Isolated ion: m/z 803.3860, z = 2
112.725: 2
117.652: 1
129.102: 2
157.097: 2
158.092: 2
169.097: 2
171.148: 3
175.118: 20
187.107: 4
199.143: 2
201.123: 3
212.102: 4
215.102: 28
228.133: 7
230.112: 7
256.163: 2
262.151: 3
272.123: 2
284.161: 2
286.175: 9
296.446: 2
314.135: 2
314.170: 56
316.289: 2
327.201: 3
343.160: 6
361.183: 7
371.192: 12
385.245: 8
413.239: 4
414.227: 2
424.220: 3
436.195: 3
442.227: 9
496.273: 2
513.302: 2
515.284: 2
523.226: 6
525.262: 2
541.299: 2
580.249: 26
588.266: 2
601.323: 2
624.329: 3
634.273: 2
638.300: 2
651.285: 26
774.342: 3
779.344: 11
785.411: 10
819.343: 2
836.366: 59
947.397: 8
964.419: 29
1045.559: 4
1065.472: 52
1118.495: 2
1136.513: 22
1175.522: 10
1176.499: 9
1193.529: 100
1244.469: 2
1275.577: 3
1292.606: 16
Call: VDVVGATQGQAGSC(+71.04)SR
Certainty: high, 90%
Formula: C63H108N22O25S
Calculated mass: 1604.7577 Da
Precursor error: -0.1 ppm
Cleavages seen: 14 of 15
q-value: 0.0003
Organism: Mus musculus
Order not shown by the fragments: V1-D2
Peak identities:
mz,ion
175.118,y1
262.151,y2
436.195,y3
523.226,y4
580.249,y5
651.285,y6
779.344,y7
836.366,y8
964.419,y9
1065.472,y10
1136.513,y11
1193.529,y12
1292.606,y13
215.102,b2
314.170,b3
413.239,b4
541.299,b6
158.092,y1-NH3
819.343,y8-NH3
947.397,y9-NH3
1118.495,y11-H2O
1175.522,y12-H2O
1176.499,y12-NH3
588.266,y12-H2O++
1275.577,y13-NH3
624.329,b7-H2O
187.107,a2
286.175,a3
385.245,a4
513.302,a6
129.102,int(VG-CO)
157.097,int(VG)
171.148,int(VV-CO)
199.143,int(VV)
212.102,int(TQ-H2O)
228.133,int(VGA)
230.112,int(TQ)
256.163,int(VVG)
327.201,int(VVGA)
371.192,int(DVVG)

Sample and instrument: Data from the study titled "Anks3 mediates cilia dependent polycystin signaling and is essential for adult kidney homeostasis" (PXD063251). The analysed material came from Mus musculus. Experimental condition: strain: Pkd1 flox/flox; Pax8rtTA; TetOCre; material: primary kidney cell culture; extract: anti-Anks3 immunoprecipitate, 75 kDa gel band. For digestion, trypsin was used. Instrument used: Q Exactive Plus.